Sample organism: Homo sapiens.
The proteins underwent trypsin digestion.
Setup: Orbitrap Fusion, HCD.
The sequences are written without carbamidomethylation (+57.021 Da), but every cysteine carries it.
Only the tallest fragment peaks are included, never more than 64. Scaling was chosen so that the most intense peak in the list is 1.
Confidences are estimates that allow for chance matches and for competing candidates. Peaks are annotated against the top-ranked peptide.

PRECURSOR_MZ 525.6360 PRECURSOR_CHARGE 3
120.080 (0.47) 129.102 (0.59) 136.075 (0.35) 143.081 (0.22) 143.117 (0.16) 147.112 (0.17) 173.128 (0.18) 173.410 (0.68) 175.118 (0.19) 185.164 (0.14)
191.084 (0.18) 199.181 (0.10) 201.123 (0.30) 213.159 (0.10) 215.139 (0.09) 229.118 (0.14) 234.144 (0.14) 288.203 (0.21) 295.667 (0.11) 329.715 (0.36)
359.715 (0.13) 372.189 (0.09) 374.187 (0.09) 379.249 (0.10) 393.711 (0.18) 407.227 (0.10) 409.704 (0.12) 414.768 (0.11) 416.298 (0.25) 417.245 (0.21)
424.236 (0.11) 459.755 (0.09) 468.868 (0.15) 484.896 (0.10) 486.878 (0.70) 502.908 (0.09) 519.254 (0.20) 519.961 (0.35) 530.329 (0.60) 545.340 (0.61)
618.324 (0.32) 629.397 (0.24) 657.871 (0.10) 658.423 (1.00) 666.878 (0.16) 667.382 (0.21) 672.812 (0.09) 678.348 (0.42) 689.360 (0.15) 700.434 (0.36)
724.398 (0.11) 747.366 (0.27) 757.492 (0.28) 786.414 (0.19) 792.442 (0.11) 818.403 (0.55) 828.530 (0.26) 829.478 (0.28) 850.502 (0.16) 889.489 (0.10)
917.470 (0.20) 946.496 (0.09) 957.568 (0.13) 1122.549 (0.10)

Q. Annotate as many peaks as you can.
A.
120.080: imm F
129.102: y1-H2O
147.112: y1
185.164: int(VL-CO)
201.123: int(VE-CO)
213.159: int(VL)
229.118: int(VE)
329.715: y5^2+
372.189: b4
374.187: b7^2+
379.249: y6^2+
409.704: b8^2+
414.768: y7^2+
416.298: y3
519.254: b5
519.961: precursor-NH3^3+
545.340: y4
618.324: b6
657.871: y11-H2O^2+
658.423: y5
666.878: y11^2+
667.382: y11^2+ isotope
747.366: b7
757.492: y6
818.403: b8
828.530: y7
917.470: b9
957.568: y8

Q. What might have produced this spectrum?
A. GGKEFVEAVLELRK
Assignment confidence: 0.99

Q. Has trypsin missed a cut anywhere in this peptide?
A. 2 missed: after K3 and R13.